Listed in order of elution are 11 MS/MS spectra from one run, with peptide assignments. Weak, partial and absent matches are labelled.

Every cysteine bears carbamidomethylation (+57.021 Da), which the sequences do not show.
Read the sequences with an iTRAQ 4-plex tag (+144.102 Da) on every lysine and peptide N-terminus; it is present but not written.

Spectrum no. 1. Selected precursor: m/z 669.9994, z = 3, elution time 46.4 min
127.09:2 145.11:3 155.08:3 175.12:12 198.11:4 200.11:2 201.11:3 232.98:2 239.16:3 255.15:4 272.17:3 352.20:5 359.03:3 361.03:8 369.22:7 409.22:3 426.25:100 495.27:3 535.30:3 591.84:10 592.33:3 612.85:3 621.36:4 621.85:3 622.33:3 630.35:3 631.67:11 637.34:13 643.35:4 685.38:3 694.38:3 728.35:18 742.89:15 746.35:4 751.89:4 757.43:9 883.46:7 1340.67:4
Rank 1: no confident match

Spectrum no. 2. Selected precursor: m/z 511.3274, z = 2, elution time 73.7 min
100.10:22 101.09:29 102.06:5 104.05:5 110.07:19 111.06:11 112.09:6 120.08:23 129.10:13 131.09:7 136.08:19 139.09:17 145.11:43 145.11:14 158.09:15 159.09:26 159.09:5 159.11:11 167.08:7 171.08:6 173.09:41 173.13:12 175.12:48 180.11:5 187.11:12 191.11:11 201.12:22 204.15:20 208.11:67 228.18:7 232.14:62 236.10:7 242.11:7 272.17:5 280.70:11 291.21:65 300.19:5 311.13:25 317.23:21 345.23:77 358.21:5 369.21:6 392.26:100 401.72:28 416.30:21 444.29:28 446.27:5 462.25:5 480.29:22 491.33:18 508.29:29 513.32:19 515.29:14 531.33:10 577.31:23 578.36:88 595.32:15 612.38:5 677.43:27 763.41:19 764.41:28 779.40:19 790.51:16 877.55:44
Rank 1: SLVSVTK
Confidence in the match: 95%
Stretches of unproven order: none
Peak annotations:
291.21 → y1
392.26 → y2
491.33 → y3
578.36 → y4
677.43 → y5
790.51 → y6
232.14 → b1
345.23 → b2
444.29 → b3
531.33 → b4
513.32 → b4-H2O
612.38 → b5-H2O
204.15 → a1
317.23 → a2
416.30 → a3
159.11 → int(VS-CO)
173.13 → int(VT-CO)
187.11 → int(VS)
201.12 → int(VT)
300.19 → int(LVS)
145.11 → whole tag

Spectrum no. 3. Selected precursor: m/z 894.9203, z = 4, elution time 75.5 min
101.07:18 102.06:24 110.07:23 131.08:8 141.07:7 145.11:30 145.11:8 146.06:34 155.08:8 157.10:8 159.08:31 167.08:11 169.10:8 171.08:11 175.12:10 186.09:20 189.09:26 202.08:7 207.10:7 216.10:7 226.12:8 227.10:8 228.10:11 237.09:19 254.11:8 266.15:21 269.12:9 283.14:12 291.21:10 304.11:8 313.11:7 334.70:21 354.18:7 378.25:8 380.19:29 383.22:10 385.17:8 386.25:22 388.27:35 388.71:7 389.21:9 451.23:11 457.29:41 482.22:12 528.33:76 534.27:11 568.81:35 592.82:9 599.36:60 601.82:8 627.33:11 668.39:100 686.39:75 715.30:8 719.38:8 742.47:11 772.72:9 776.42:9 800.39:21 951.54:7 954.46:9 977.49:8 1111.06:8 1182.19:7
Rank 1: none found

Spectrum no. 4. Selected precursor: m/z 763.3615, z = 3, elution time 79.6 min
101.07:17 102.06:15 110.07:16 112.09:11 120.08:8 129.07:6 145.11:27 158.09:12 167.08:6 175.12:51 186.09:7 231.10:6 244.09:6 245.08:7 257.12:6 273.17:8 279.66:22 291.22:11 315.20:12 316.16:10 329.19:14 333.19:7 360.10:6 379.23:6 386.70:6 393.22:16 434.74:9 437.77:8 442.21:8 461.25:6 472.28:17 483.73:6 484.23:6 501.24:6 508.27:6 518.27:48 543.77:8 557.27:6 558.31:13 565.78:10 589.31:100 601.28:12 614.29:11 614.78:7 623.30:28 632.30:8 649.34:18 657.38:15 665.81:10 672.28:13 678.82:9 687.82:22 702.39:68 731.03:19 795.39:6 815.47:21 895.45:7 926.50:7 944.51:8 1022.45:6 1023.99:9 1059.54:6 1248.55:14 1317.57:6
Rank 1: no confident match

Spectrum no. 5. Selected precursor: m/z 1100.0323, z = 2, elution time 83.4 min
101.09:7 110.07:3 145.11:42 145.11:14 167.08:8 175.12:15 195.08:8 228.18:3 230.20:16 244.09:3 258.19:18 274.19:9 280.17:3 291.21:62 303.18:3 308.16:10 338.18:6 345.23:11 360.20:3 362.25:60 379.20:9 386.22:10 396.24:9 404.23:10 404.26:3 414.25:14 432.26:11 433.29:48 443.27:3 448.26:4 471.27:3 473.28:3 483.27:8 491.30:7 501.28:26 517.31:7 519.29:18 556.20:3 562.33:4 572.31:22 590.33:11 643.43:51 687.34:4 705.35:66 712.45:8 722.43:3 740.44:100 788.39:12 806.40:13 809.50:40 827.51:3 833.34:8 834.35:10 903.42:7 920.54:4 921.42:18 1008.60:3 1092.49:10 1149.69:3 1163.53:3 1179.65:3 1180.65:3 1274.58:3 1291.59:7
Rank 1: no peptide assigned

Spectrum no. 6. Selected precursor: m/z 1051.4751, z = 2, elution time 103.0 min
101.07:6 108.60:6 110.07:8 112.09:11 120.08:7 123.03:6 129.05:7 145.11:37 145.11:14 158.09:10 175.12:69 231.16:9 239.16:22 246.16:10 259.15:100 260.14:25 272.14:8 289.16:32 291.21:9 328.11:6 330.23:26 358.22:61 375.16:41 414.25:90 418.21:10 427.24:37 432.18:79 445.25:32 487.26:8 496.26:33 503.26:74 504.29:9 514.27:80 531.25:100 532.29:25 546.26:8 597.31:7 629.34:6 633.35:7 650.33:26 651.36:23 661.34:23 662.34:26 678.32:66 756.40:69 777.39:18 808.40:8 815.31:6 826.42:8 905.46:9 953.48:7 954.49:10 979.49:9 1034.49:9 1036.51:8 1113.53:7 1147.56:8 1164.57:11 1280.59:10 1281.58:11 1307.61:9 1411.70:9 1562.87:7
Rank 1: unknown

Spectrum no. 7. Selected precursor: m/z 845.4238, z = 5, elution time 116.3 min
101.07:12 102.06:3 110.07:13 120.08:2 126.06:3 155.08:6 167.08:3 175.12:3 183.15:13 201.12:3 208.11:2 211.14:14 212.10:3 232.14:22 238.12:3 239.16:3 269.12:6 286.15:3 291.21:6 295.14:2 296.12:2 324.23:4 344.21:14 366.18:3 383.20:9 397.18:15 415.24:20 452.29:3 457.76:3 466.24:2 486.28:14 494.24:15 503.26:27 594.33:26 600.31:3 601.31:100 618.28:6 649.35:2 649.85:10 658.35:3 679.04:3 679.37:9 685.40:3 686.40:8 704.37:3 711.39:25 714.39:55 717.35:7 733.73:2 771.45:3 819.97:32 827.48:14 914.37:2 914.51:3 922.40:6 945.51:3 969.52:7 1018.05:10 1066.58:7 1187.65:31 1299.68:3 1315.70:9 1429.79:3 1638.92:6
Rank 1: none found

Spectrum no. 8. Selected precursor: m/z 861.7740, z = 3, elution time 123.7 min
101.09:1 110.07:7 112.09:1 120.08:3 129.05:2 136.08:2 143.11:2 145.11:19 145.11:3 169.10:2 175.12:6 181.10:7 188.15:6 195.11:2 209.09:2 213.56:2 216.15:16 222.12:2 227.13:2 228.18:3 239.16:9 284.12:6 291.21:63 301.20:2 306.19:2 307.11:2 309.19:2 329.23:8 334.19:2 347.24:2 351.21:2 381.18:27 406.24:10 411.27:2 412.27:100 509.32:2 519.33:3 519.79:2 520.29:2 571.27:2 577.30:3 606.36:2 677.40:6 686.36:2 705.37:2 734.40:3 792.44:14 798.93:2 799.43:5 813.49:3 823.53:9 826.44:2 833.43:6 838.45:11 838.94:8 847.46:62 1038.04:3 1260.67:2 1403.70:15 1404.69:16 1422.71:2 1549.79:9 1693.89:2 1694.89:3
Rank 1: unassigned

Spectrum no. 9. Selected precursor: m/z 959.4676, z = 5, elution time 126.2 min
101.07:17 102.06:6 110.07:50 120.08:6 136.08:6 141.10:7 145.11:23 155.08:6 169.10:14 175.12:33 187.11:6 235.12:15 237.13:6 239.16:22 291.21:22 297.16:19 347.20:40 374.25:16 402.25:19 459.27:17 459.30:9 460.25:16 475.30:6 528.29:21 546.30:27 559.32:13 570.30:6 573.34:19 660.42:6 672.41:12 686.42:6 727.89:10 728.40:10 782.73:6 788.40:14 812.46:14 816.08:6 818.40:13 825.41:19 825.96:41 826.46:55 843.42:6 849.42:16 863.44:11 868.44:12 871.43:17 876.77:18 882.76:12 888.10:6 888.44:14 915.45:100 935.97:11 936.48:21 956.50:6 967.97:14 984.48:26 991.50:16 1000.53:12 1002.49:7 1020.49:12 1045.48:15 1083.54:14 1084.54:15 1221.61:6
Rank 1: unidentified

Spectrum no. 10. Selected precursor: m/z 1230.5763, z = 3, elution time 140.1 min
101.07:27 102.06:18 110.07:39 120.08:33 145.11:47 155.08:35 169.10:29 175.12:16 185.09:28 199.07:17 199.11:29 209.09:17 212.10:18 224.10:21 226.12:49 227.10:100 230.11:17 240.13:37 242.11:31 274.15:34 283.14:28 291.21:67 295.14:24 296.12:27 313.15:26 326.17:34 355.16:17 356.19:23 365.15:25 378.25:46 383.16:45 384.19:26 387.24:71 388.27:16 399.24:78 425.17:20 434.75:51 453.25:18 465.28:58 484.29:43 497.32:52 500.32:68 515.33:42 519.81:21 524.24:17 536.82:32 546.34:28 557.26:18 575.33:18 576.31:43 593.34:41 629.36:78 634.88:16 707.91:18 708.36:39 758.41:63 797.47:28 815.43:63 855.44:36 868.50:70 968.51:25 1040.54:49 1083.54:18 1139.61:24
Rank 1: unassigned

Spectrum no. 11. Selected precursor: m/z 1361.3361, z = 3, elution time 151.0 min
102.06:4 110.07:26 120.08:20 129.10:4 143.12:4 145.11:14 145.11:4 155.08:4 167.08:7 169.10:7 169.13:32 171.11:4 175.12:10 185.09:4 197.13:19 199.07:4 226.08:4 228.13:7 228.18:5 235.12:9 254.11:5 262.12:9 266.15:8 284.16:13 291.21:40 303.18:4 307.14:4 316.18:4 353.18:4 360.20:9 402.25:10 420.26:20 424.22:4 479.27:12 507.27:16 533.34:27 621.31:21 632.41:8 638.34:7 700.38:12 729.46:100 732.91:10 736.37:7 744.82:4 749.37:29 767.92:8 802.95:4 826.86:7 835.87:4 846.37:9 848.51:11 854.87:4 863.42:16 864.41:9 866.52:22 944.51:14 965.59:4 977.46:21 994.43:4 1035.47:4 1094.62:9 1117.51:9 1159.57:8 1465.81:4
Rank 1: no confident match

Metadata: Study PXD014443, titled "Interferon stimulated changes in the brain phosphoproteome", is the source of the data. Sample source (organism): Mus musculus. The sample: material: primary astrocytes; extract: singly phosphorylated peptides; fraction: 2. Proteins were subjected to digestion with trypsin. The instrument was Q Exactive.